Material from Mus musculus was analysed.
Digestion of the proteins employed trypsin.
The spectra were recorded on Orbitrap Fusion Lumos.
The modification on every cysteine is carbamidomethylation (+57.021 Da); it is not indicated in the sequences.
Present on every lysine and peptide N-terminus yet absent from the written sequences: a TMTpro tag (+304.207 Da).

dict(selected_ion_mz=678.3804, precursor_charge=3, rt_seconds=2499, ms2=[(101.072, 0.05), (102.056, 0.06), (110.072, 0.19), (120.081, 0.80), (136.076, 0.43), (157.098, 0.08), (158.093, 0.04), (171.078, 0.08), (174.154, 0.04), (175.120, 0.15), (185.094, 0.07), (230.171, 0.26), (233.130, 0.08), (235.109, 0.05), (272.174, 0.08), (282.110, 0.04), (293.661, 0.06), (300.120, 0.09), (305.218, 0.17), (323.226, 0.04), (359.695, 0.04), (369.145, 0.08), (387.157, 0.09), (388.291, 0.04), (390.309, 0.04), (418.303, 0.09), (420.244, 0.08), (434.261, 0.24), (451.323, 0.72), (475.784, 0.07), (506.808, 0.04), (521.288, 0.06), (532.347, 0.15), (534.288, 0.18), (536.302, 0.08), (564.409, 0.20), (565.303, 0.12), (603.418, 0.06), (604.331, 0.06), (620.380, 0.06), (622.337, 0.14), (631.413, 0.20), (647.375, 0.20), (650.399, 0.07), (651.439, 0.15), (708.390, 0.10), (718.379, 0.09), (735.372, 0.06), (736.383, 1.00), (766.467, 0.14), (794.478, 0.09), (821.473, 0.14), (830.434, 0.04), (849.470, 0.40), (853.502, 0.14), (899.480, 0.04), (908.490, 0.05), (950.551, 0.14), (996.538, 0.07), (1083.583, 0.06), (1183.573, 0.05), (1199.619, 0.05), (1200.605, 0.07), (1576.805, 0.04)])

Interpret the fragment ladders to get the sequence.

The precursor m/z of 678.3804 at charge 3+ translates to a neutral mass of 2032.119 Da.

y fragments, read from the C-terminus, starting with one water and one proton (19.018):
y1 451.323: +432.305 = K(+304.21)
y2 564.409: +113.086 = L/I
y3 651.439: +87.030 = S
y4 766.467: +115.028 = D
y5 853.502: +87.035 = S
y6 950.551: +97.049 = P
Beyond the last y ion, up to the whole peptide (MH+): 1082.58 = residues left unassigned

b series, read from the N-terminus, starting from a proton (1.007):
b1 434.261: +433.254 = E with the terminal +304.21
b2 521.288: +87.027 = S
b3 622.337: +101.049 = T
b4 736.383: +114.046 = N
b5 849.470: +113.087 = L/I
b6 996.538: +147.068 = F
b7 1083.583: +87.045 = S

The matched sequence, ESTNIFSPSDSLK, has a theoretical mass of 2032.097 Da. These steps cannot tell L from I.

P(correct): 0.90
Fragment annotation: y1 = 451.32 | y2 = 564.41 | y3 = 651.44 | y4 = 766.47 | y5 = 853.50 | y6 = 950.55 | y6²⁺ = 475.78 | b1 = 434.26 | b2 = 521.29 | b3 = 622.34 | b4 = 736.38 | b5 = 849.47 | b6 = 996.54 | b7 = 1083.58 | b3-H2O = 604.33 | b4-H2O = 718.38 | a4 = 708.39 | a5 = 821.47 | int(SP-CO) = 157.10 | int(SP) = 185.09 | int(FS) = 235.11 | int(PSD-H2O) = 282.11 | int(PSD) = 300.12 | immonium E = 102.06 | immonium F = 120.08 | whole tag = 305.22